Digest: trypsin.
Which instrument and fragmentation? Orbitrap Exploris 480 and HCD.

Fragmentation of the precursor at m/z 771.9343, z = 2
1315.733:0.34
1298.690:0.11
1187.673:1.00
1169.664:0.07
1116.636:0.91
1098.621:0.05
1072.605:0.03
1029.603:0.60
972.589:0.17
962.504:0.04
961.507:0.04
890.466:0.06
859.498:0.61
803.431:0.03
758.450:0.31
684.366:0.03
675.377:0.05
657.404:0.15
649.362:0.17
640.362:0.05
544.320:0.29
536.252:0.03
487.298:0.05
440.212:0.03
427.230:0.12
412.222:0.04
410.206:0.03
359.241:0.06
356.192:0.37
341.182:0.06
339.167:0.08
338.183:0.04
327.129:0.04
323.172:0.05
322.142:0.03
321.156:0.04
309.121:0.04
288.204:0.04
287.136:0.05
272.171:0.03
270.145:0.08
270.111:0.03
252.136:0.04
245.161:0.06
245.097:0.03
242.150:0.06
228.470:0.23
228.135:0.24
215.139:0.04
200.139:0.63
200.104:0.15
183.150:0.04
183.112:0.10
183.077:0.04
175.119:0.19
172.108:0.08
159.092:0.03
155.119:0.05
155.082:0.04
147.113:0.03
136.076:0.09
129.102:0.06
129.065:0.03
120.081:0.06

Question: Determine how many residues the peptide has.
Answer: The peptide has 15 residues.

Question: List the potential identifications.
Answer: NLQASGLTTLGQALR (firm, 99%)

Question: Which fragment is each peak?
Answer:
172.108,QA-CO internal
175.119,y1
200.104,QA internal
200.139,a2
215.139,LT internal
228.135,b2
242.150,LQ internal
287.136,QAS internal
288.204,y2
338.183,b3-H2O
339.167,b3-NH3
356.192,b3
359.241,y3
410.206,b4-NH3
427.230,b4
487.298,y4
544.320,y5
649.362,y13-H2O^2
657.404,y6
684.366,b7
758.450,y7
859.498,y8
972.589,y9
1029.603,y10
1098.621,y11-H2O
1116.636,y11
1169.664,y12-H2O
1187.673,y12
1315.733,y13

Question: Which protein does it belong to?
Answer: Integrator complex subunit 6-like (INTS6L, Q5JSJ4), residues 79 to 93.

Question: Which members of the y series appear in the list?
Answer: y1, y2, y3, y4, y5, y6, y7, y8, y9, y10, y11, y12 and y13.

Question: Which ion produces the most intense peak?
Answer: m/z 1187.673 corresponds to y12, i.e. the last 12 residues (ASGLTTLGQALR), charge 1+.